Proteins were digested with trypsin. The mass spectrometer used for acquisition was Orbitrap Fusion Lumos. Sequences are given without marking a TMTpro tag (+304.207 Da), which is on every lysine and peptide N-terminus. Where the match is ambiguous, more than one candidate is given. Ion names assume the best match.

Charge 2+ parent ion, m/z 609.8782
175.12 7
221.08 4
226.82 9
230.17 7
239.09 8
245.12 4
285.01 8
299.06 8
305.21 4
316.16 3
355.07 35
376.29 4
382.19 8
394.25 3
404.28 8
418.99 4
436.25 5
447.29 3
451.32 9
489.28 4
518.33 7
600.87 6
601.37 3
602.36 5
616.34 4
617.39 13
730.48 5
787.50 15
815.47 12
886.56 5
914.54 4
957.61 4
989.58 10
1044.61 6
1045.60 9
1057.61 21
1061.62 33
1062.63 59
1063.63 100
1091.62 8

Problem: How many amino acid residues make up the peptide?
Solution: The peptide is 9 residues long.

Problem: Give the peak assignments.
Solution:
| m/z | ion |
|---|---|
| 175.12 | y1 |
| 245.12 | y2-17 |
| 305.21 | intact tag |
| 316.16 | y3-17 |
| 376.29 | a1 |
| 404.28 | b1 |
| 489.28 | y5 |
| 518.33 | b2 |
| 600.87 | p-18^2 |
| 601.37 | p-17^2 |
| 602.36 | y6 |
| 617.39 | b3 |
| 730.48 | b4 |
| 787.50 | b5 |
| 815.47 | y8 |
| 886.56 | b6 |
| 957.61 | b7 |

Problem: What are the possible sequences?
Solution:
  VNVLGVASR (confidence 0.99)

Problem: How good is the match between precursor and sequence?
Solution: The m/z should be 609.8781 in theory, so the error is +0.2 ppm.

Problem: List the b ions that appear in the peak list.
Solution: b1, b2, b3, b4, b5, b6 and b7.

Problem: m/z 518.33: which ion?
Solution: The peak at m/z 518.33 belongs to b2, i.e. the first 2 residues (VN), charge 1+.